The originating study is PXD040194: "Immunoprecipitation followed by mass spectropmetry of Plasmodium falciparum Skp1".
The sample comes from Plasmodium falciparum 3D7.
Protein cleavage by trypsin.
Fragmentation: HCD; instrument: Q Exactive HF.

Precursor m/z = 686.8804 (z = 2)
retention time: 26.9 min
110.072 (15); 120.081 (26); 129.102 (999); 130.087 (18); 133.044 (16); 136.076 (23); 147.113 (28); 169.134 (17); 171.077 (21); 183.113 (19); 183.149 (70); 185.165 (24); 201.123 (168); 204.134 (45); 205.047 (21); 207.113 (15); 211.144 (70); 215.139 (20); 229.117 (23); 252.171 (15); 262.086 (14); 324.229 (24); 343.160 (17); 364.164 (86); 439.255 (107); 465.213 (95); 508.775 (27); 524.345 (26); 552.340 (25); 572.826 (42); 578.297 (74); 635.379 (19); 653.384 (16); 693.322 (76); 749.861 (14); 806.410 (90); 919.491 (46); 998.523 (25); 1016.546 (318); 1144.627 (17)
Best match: DIKPLLDLTC(cam)GK (near certain)
Mods: carbamidomethylation on C10 | Chemical formula: C60H105N15O19S | Mass error: +2.2 ppm | Intensity explained: 90% | Cleavages seen: 10 of 11 | Protein match: Suppressor of kinetochore protein 1, putative (PF3D7_1367000, Q8ID38) | Location: 110-121 | Observed mass: 1371.746 Da | Cleavage: one end was not made by the enzyme | Order taken from the database: D1-I2
Fragment matches: [(147.113, "y1"), (204.134, "y2"), (364.164, "y3"), (465.213, "y4"), (578.297, "y5"), (693.322, "y6"), (806.410, "y7"), (919.491, "y8"), (1016.546, "y9"), (508.775, "y9^2+"), (572.826, "y10^2+"), (229.117, "b2"), (129.102, "y1-H2O"), (130.087, "y1-NH3"), (998.523, "y9-H2O"), (201.123, "a2"), (183.149, "internal PL-CO"), (211.144, "internal PL"), (215.139, "internal LT"), (262.086, "internal TC(cam)"), (324.229, "internal PLL"), (439.255, "internal PLLD"), (552.340, "internal PLLDL"), (653.384, "internal PLLDLT"), (133.044, "imm C(cam)")]